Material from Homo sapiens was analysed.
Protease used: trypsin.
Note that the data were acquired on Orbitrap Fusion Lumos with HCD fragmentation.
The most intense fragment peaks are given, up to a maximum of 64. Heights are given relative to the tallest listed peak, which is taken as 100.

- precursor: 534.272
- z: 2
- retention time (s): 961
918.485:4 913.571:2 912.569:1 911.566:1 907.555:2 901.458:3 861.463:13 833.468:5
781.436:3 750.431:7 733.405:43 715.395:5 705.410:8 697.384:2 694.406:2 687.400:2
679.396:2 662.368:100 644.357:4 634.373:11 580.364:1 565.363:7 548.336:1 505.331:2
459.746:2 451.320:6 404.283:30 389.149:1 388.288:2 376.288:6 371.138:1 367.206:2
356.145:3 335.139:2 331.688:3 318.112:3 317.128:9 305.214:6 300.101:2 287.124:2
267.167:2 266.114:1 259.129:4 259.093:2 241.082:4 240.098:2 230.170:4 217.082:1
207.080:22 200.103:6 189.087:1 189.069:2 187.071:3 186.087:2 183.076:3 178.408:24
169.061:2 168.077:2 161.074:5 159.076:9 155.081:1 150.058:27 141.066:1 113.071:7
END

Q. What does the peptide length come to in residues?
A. 7 residues.

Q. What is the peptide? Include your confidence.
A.
1. [+304.2071]-VEEAQGM | 98%

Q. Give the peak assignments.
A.
y1+	150.058
y2+	207.080
y3+	335.139
b1+	404.283
b3+	662.368
b4+	733.405
b5+	861.463
b6+	918.485
y2-H2O+	189.069
y3-H2O+	317.128
y3-NH3+	318.112
y4-NH3+	389.149
b3-H2O+	644.357
b4-H2O+	715.395
b6-NH3+	901.458
a1+	376.288
a2+	505.331
a3+	634.373
a4+	705.410
a5+	833.468
QG internal	186.087
AQ internal	200.103
EE-H2O internal	241.082
EE internal	259.093
cleaved tag	305.214

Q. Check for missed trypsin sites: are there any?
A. No missed cleavages.

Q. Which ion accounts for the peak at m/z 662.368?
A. m/z: 662.368 | Ion: b3+ | Description: the first 3 residues (VEE), charge 1+

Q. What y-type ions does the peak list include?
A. y1, y2 and y3.

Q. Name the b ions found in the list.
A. b1, b3, b4, b5 and b6.